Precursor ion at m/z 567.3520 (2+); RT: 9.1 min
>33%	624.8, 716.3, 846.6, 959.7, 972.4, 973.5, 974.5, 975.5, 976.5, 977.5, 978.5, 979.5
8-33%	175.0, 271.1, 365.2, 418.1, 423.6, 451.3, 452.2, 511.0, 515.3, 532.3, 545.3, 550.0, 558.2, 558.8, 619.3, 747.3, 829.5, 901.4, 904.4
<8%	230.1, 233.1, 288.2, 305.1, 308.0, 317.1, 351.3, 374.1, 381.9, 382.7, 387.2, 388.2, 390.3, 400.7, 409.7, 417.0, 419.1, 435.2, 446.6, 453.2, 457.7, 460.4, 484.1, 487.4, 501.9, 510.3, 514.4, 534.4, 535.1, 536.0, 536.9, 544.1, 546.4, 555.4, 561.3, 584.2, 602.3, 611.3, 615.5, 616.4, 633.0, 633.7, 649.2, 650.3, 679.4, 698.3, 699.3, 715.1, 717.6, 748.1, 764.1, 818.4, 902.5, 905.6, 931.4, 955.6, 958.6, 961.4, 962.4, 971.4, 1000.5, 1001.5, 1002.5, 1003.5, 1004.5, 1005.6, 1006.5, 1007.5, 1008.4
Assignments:
mz,ion
175.0,y1
288.2,y2
387.2,y3
602.3,y5
716.3,y6
418.1,b1
532.3,b2
747.3,b4
271.1,y2-NH3
584.2,y5-H2O
698.3,y6-H2O
699.3,y6-NH3
515.3,b2-NH3
390.3,a1
558.2,p-H2O²⁺
419.1,b1+i
Best candidate: [iTRAQ8plex]-LNTNVIR
Confidence: probable
Modified residues: an iTRAQ 8-plex tag on the N-terminus; Precursor mass error: +2.1 ppm; Bonds covered: 5 of 6; Protein: 1,3-beta-glucanosyltransferase GAS1 (GAS1, P22146); Observed mass: 1132.689 Da

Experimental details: Sample organism: Saccharomyces cerevisiae. Proteolytic enzyme: trypsin. Tandem mass spectra were obtained by CID. Expect fragment mass errors of up to 0.5 m/z.